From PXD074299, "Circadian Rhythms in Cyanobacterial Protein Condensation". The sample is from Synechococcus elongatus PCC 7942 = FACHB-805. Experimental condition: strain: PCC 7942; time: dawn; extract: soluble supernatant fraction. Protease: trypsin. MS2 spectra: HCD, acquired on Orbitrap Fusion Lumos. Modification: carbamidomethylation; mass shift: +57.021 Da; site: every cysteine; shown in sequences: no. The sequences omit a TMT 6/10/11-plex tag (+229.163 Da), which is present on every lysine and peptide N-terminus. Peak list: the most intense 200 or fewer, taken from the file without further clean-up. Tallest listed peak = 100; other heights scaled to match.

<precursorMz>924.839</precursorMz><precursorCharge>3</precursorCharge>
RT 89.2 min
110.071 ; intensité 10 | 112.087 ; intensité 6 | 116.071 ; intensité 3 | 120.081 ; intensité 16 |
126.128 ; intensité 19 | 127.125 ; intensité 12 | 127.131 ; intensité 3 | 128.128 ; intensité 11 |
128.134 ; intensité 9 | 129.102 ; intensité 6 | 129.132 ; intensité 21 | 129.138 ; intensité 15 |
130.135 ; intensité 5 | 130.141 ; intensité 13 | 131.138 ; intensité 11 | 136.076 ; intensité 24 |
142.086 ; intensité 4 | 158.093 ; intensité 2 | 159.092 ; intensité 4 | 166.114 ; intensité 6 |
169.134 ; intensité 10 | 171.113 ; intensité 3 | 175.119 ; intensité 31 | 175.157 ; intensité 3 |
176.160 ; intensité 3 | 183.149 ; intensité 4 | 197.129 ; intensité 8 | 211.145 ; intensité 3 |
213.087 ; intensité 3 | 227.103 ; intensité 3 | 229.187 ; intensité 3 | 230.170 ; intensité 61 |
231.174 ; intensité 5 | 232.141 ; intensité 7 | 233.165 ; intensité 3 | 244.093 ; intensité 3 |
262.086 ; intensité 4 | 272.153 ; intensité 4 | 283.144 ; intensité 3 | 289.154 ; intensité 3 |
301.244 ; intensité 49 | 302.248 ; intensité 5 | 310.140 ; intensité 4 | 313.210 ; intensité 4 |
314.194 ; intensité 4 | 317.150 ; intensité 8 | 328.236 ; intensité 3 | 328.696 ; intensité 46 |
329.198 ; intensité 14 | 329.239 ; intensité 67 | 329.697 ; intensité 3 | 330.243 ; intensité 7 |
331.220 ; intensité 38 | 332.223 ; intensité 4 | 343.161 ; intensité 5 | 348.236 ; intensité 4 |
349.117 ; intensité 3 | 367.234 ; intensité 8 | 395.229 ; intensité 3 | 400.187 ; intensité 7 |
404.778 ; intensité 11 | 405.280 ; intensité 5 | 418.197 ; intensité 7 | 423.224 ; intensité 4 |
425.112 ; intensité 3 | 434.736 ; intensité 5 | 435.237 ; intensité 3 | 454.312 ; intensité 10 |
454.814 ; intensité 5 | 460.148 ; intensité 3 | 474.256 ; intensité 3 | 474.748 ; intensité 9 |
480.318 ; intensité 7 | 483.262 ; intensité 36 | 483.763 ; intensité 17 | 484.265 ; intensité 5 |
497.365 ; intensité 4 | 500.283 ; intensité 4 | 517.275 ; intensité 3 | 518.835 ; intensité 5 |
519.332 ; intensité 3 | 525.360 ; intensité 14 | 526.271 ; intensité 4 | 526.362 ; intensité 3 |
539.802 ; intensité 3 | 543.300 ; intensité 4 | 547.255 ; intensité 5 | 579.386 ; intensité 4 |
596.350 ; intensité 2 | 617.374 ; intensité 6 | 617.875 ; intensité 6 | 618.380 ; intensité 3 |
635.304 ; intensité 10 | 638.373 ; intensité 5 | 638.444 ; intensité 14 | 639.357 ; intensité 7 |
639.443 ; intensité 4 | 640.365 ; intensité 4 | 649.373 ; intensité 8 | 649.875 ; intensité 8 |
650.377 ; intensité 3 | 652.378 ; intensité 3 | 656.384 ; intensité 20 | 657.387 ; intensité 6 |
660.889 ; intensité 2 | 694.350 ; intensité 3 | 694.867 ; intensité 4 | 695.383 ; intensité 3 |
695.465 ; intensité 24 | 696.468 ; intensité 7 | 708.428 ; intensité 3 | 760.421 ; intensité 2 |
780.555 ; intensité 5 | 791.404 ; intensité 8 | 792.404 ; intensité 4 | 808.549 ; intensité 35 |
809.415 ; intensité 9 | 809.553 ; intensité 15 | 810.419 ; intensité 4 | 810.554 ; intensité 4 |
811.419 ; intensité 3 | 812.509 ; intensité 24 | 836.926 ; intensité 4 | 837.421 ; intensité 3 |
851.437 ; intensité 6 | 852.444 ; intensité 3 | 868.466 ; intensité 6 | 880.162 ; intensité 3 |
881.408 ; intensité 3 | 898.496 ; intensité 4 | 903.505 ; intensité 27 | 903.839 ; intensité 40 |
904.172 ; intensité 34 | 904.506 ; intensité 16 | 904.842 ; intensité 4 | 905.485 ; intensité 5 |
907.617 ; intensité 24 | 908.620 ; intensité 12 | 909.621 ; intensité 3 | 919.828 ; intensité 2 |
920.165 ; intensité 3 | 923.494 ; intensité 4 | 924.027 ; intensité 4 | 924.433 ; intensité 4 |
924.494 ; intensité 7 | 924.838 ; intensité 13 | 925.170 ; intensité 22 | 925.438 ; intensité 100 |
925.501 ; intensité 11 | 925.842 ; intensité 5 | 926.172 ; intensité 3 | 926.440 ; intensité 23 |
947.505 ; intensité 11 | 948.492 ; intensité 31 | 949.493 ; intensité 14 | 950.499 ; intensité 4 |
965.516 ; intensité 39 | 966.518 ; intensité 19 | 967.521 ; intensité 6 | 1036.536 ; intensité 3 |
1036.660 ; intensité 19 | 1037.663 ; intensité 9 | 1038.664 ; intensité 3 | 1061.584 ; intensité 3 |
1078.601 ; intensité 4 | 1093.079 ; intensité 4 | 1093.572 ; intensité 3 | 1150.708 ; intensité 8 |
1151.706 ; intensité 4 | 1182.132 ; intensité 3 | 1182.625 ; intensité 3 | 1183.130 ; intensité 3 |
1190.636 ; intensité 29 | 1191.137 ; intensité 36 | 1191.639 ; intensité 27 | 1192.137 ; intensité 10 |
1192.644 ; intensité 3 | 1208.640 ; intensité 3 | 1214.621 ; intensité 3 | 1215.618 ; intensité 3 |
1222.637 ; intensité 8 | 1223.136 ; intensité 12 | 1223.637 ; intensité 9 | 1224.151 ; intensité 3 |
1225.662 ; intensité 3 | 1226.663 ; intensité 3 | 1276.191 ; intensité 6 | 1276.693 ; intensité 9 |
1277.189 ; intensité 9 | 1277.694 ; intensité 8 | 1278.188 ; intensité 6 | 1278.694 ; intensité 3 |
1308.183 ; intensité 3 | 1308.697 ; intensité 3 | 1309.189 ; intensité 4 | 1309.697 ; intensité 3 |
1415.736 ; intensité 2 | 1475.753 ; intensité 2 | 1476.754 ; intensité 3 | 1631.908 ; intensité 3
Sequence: VPVLGIVENM[Oxidation]SYFIPPDLPDRR
Assignment confidence: 99%
Also possible: -
Mods: oxidation on M10
Molecular formula: C124[13C]4H203N30[15N]O35S
Cleavages seen: 18 of 21
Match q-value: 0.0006
Organism: Synechococcus elongatus
Order not fixed by the main ion series: P2-V3, P16-D17, P19-D20
Labelled peaks: 175.119 is y1; 331.220 is y2; 166.114 is y2^2; 543.300 is y4; 272.153 is y4^2; 656.384 is y5; 328.696 is y5^2; 868.466 is y7; 434.736 is y7^2; 965.516 is y8; 483.262 is y8^2; 1078.601 is y9; 539.802 is y9^2; 1225.662 is y10; 694.867 is y11^2; 1475.753 is y12; 1222.637 is y21^2; 329.239 is b1; 525.360 is b3; 638.444 is b4; 695.465 is b5; 808.549 is b6; 907.617 is b7; 1036.660 is b8; 1150.708 is b9; 158.093 is y1-17; 313.210 is y2-18; 314.194 is y2-17; 526.271 is y4-17; 638.373 is y5-18; 639.357 is y5-17; 851.437 is y7-17; 947.505 is y8-18; 948.492 is y8-17; 474.256 is y8-18^2; 474.748 is y8-17^2; 1061.584 is y9-17; 1208.640 is y10-17; 1190.636 is y21-64^2; 301.244 is a1; 497.365 is a3; 780.555 is a6; 903.505 is parent-64^3; 924.838 is parent^3; 169.134 is internal-PV-28; 171.113 is internal-LG; 183.149 is internal-IP-28; 197.129 is internal-PV; 211.145 is internal-IP; 213.087 is internal-PD; 244.093 is internal-EN; 262.086 is internal-NM[Oxidation]; 310.140 is internal-PPD; 343.161 is internal-VEN; 349.117 is internal-NM[Oxidation]S; 367.234 is internal-PVLG; 423.224 is internal-IPPD; 480.318 is internal-PVLGI; 579.386 is internal-PVLGIV; 635.304 is internal-PPDLPD; 694.350 is internal-PDLPDR; 112.087 is immonium R-17; 120.081 is immonium F; 136.076 is immonium Y; 230.170 is tag ion; 126.128 is reporter; 127.125 is reporter; 127.131 is reporter; 128.128 is reporter; 128.134 is reporter; 129.132 is reporter; 129.138 is reporter; 130.135 is reporter; 130.141 is reporter; 131.138 is reporter; 231.174 is tag ion+i; 302.248 is a1+i; 329.198 is y5^2+i; 329.697 is y5^2+2i; 330.243 is b1+i; 332.223 is y2+i; 435.237 is y7^2+i; 483.763 is y8^2+i; 484.265 is y8^2+2i; 526.362 is b3+i; 639.443 is b4+i; 640.365 is y5-17+i; 657.387 is y5+i; 696.468 is b5+i; 809.553 is b6+i; 810.554 is b6+2i; 852.444 is y7-17+i; 903.839 is parent-64^3+i; 904.172 is parent-64^3+2i; 904.506 is parent-64^3+3i; 908.620 is b7+i; 909.621 is b7+2i; 925.170 is parent^3+i; 925.501 is parent^3+2i; 925.842 is parent^3+3i; 949.493 is y8-17+i; 950.499 is y8-17+2i; 966.518 is y8+i; 967.521 is y8+2i; 1037.663 is b8+i; 1038.664 is b8+2i; 1151.706 is b9+i; 1191.137 is y21-64^2+i; 1191.639 is y21-64^2+2i; 1192.137 is y21-64^2+3i; 1223.136 is y21^2+i; 1223.637 is y21^2+2i; 1224.151 is y21^2+3i; 1226.663 is y10+i; 1476.754 is y12+i